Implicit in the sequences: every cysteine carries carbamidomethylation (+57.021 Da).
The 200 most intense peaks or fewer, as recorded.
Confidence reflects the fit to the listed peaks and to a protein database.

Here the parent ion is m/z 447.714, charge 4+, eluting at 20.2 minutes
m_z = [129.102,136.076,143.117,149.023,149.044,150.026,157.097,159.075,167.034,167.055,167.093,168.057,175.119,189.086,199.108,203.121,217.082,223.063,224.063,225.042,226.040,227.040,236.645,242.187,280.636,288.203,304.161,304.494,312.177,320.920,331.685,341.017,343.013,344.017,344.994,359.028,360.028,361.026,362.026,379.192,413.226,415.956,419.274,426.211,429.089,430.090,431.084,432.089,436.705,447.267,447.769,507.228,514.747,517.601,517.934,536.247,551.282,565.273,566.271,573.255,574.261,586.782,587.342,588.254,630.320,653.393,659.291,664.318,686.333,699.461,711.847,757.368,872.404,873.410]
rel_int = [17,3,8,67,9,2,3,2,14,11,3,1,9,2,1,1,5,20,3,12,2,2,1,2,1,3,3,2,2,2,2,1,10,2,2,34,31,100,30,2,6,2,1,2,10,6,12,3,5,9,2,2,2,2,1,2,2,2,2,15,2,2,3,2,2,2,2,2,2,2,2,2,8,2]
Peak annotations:
  175.119 y1 +R
  312.177 y2 +H
  413.226 y3 +T
  573.255 y4 +C
  686.333 y5 +I
  757.368 y6 +A
  379.192 y6^2
  872.404 y7 +D
  436.705 y7^2
  514.747 y9^2 +GV
  565.273 y10^2 +T
  217.082 b2 +SE
  588.254 b6
  659.291 b7 +A
  507.228 b11-H2O^2
  189.086 a2
  574.261 y4+i
  873.410 y7+i
Leading candidate: SEKDGAATGVDAICTHR
ID confidence: 0.99
PTMs: only the fixed ones; Calculated mass: 1786.8268 Da; Backbone bonds with an ion: 11 of 16; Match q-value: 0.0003; Source protein: Mucin-16 (MUC16, Q8WXI7); Taxon: Homo sapiens

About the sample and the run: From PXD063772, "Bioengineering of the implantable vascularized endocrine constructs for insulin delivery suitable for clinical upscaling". The analysed material came from Homo sapiens. The study develops an extracellular matrix–mimetic hydrogel (Amniogel) from human amniotic membrane to co-encapsulate pancreatic islets with blood outgrowth endothelial cells, forming prevascularized endocrine constructs for beta cell replacement in type 1 diabetes. Proteomics was used to characterise the protein composition of the amniotic membrane-derived material. RIPA homogenate; thiourea/urea lysis, acetone precipitation, DTE reduction, iodoacetamide alkylation, trypsin digestion, C18 desalting; label-free nanoLC-ESI-MS/MS on Q Exactive Plus/HF, 90 min C18 gradient, DDA top 15 HCD. Proteins were proteolysed with trypsin.